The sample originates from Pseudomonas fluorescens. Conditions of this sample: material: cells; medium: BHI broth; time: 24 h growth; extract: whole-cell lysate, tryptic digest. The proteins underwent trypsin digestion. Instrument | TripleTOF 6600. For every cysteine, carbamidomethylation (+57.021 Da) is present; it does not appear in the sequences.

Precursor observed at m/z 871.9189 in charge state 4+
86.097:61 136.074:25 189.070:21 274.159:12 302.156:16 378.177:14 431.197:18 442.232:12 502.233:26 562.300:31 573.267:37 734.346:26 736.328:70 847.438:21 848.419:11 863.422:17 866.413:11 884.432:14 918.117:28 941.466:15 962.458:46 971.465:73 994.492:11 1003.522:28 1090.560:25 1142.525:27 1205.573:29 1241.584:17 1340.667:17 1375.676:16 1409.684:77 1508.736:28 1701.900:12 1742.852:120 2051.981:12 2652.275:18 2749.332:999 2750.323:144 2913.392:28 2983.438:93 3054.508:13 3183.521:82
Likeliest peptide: MGIEAAYPPFNNKDASGNVVGFDKDIGDALCAK
Confidence: 0.99
Other contenders: nothing close
PTMs: only the fixed ones
Formula: C152H234N40O50S2
Calculated monoisotopic mass: 3483.6439 Da
Cleavages seen: 17 of 32
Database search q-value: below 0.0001
Observed mass: 3483.646 Da
Residues whose order the peaks leave open: M1-G2, P9-K13, D14-V19, G21-F22, G27-D28, A29-L30, C31-K33
Matched peaks: 86.097 immonium L/I, 136.074 immonium Y, 189.070 b2, 274.159 a3, 302.156 b3, 378.177 y3, 431.197 b4, 502.233 b5, 562.300 y5, 573.267 b6, 734.346 y7, 736.328 b7, 847.438 y8, 962.458 y9, 971.465 y27+++, 1090.560 y10, 1205.573 y11, 1409.684 y13, 1508.736 y14, 2051.981 y20, 2652.275 y25, 2749.332 y26, 2750.323 y26 iso1, 2983.438 y28, 3054.508 y29, 3183.521 y30